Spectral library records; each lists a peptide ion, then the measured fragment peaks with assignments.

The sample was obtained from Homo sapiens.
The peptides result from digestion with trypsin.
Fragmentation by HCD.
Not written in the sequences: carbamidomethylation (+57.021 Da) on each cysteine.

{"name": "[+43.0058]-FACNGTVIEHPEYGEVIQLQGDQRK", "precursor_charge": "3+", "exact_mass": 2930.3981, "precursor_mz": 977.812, "masses": [184.072,189.335,191.082,191.119,192.872,200.140,201.122,228.135,232.075,242.150,251.153,262.117,303.178,327.636,332.100,431.273,486.762,569.599,603.324,696.989,731.382,775.317,799.747,837.432,844.470,848.463,880.452,888.447,890.763,891.425,908.458,914.445,948.985,949.475,957.807,958.128,963.801,964.138,972.148,972.496,1006.495,1013.500,1013.987,1046.512,1070.040,1110.543,1119.571,1170.106,1170.598,1175.566,1198.614,1199.113,1231.627,1255.632,1256.665,1258.701,1336.148,1368.647,1371.681,1372.159,1673.812,1760.883], "heights": [6,6,37,8,6,10,7,14,9,11,6,30,11,10,9,62,8,9,19,10,36,12,14,39,12,12,64,12,36,19,11,38,56,38,13,18,17,41,14,56,15,40,15,15,70,13,35,12,31,40,43,73,20,43,100,18,31,15,39,27,41,29], "ion": ["","","b1","","","","","","","","","b2","","","int CNG","y3","y8 2+","","y5","","y6","b7-H2O","","y22 3+","y7","","y15 2+","","","","","y24 3+","y16 2+","","","","","","p-NH3 3+","","","y17 2+","","","y18 2+","","y19 2+","y20 2+","y20 2+ M+1","","y21 2+","y21 2+ M+1","","y22 2+","","","","","","","",""]}
ID confidence: 99%